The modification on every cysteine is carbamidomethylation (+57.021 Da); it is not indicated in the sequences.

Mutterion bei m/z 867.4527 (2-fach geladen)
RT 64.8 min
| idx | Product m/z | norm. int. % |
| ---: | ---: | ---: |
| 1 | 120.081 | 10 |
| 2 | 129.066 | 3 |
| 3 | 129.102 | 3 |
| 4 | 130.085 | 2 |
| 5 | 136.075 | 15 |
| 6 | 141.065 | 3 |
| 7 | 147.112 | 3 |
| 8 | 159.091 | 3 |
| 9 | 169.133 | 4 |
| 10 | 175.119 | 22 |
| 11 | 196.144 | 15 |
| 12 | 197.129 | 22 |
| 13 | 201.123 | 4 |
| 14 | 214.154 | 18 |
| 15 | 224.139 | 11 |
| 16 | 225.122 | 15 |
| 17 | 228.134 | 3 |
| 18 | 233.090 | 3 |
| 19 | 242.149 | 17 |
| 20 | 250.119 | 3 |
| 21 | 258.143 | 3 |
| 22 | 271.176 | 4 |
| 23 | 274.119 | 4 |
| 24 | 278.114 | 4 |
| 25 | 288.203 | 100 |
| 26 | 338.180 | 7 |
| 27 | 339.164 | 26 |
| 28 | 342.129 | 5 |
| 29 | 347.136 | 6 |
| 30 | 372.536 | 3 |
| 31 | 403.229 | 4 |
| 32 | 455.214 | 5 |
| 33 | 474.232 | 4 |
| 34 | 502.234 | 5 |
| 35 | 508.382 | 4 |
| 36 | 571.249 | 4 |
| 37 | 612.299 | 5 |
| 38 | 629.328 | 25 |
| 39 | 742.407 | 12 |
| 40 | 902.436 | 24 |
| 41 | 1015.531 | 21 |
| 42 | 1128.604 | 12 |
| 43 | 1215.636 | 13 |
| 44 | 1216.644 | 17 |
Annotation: 175.119 -> y1 +R, 288.203 -> y2 +I, 403.229 -> y3 +D, 629.328 -> y5 +PE, 742.407 -> y6 +L, 902.436 -> y7 +C, 1128.604 -> y9 +LL, 1215.636 -> y10 +S, 242.149 -> b2 +QL, 271.176 -> y2-NH3, 612.299 -> y5-NH3, 224.139 -> b2-H2O, 225.122 -> b2-NH3, 338.180 -> b3-H2O, 339.164 -> b3-NH3, 502.234 -> b4-NH3, 214.154 -> a2, 201.123 -> internal SL, 228.134 -> internal LN, 250.119 -> internal NY-CO, 274.119 -> internal LC, 278.114 -> internal NY, 342.129 -> internal PED, 455.214 -> internal LPED, 136.075 -> immonium Y, 1216.644 -> y10 iso1
Sequences that fit:
- QLNYSLLCLPEDIR (confident)
Molecular formula: C76H124N20O24S
Error: +5.2 ppm
Intensity explained: 76%
Bonds covered: 9 of 13
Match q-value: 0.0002
From protein: Polyunsaturated fatty acid lipoxygenase ALOX15B (ALOX15B, O15296)
Protein positions: 448-461
Organism: Homo sapiens
Residues the ladder does not order: Q1-L2, N3-Y4, P10-E11

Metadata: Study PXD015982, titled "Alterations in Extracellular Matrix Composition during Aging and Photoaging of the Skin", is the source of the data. Source organism: Homo sapiens. Sample conditions: material: skin, hip; extract: cellular fraction (NaCl/CHAPS). Proteins were digested with trypsin. The spectra were recorded on LTQ Orbitrap Velos.